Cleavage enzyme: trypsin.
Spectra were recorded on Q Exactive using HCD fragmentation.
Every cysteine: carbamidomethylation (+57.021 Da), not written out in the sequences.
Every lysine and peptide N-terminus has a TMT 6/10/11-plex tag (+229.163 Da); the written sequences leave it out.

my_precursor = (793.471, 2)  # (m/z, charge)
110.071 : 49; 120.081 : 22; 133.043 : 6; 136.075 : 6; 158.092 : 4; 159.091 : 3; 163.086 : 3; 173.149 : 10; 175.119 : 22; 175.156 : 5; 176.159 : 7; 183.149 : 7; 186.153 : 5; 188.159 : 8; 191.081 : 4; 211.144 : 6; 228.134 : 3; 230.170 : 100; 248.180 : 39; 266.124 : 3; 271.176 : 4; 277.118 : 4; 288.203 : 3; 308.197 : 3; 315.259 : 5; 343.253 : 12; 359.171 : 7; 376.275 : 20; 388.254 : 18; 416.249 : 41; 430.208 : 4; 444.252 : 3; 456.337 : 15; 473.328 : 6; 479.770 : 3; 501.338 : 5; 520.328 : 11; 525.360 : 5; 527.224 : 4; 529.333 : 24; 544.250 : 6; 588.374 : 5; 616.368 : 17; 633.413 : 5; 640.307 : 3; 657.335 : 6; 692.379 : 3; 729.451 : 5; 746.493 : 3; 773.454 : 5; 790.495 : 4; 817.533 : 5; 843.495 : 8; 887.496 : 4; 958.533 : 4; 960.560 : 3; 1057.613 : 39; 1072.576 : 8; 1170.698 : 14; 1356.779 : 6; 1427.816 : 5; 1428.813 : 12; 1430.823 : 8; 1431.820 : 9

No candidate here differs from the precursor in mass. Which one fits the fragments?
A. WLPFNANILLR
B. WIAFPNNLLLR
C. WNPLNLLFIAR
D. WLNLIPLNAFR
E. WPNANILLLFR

A
In terms of matched b and y ions, the counts are 11 for A, 8 for B, 3 for C, 5 for D and 3 for E.

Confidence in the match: 0.99
Interpreted peaks: 175.119 y1+; 288.203 y2+; 960.560 y8+; 1057.613 y9+; 1170.698 y10+; 416.249 b1+; 529.333 b2+; 773.454 b4+; 887.496 b5+; 958.533 b6+; 1072.576 b7+; 158.092 y1-NH3+; 271.176 y2-NH3+; 388.254 a1+; 501.338 a2+; 359.171 internal PFN; 430.208 internal PFNA; 544.250 internal PFNAN; 657.335 internal PFNANI; 120.081 imm F; 159.091 imm W; 230.170 whole tag